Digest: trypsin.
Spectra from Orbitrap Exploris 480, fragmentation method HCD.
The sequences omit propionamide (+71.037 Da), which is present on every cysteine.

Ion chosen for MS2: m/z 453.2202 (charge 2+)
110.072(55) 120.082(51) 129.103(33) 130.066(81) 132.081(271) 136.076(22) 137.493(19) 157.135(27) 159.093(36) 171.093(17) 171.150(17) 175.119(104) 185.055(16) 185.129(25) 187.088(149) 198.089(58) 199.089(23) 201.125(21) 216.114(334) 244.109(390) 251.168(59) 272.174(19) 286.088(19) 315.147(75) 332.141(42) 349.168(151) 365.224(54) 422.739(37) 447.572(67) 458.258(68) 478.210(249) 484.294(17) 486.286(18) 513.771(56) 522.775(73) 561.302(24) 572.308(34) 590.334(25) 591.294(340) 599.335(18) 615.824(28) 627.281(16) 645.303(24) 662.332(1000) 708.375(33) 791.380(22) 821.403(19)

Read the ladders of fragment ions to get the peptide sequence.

The precursor ion (m/z 453.2202, charge 2+) has a neutral mass of 904.426 Da.

From a start of water plus a proton (19.018), the y ions read from the C-terminal end:
y1 175.119: +156.101 = R
y2 349.168: +174.049 = C(+71.04)
y3 478.210: +129.042 = E
y4 591.294: +113.084 = L/I
y5 662.332: +71.038 = A
Step from the last y ion to MH+: 243.10 = possibly D + Q, or E + N, or G + W (order not shown)

b ions in order from the N-terminus, measured from a proton (1.007):
b2 244.109: +243.102 = possibly D + Q, or E + N, or G + W (order not shown)
b3 315.147: +71.038 = A

The steps fix <gap 243.102>ALECR, where a mass stands for residues that they leave open. L = Leu or Ile.

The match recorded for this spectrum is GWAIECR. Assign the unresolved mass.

243.102: GW, 243.101 by calculation
Calculated mass 904.423 Da; observed 904.426 Da.

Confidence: near certain, 99%
Matched peaks:
mz,ion
662.332,y5+
244.109,b2+
591.294,y4+
216.114,a2+
478.210,y3+
349.168,y2+
175.119,y1+
315.147,b3+
332.141,y2-NH3+
159.093,immonium W
157.135,internal AI-CO
185.129,internal AI
645.303,y5-NH3+